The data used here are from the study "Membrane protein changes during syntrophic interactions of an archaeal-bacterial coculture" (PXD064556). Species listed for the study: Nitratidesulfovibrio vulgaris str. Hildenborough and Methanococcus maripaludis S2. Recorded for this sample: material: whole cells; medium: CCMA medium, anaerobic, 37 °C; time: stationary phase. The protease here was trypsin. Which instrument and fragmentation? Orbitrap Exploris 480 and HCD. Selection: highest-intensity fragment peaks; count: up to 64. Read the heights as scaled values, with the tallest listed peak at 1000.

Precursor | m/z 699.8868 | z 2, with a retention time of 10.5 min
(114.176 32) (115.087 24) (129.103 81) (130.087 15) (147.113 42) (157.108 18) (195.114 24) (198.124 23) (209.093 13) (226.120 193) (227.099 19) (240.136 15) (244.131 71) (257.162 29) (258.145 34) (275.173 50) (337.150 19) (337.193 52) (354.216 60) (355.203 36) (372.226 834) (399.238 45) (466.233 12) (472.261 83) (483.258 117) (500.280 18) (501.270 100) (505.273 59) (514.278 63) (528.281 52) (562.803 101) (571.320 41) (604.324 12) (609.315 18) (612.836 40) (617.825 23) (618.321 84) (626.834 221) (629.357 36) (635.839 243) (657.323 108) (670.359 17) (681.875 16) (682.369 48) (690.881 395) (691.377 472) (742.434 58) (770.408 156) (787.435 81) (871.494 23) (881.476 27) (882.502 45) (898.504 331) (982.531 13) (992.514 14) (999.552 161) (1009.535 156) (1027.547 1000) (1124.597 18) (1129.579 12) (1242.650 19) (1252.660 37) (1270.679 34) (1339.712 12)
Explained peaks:
147.11	y1 +K
275.17	y2 +Q
372.23	y3 +P
501.27	y4 +E
871.49	y7 +ELK
1129.58	y9 +EE
399.24	b3 +RIE
528.28	b4 +E
657.32	b5 +E
770.41	b6 +L
898.50	b7 +K
1027.55	b8 +E
514.28	b8(2+)
1124.60	b9 +P
562.80	b9(2+)
1252.66	b10 +Q
626.83	b10(2+)
129.10	y1-H2O
130.09	y1-NH3
257.16	y2-H2O
258.15	y2-NH3
354.22	y3-H2O
355.20	y3-NH3
483.26	y4-H2O
982.53	y8-H2O
612.84	y10-H2O(2+)
881.48	b7-NH3
1009.54	b8-H2O
505.27	b8-H2O(2+)
617.83	b10-H2O(2+)
618.32	b10-NH3(2+)
999.55	a8
690.88	prec-H2O(2+)
691.38	prec-NH3(2+)
198.12	int. PQ-CO
226.12	int. PQ
Best hit: RIEEELKEPQK (prob. 0.99)
Modified residues: none; Chemical formula: C60H103N17O21; Calculated monoisotopic mass: 1397.7514 Da; Error: +5.4 ppm; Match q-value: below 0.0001; Neutral mass: 1397.759 Da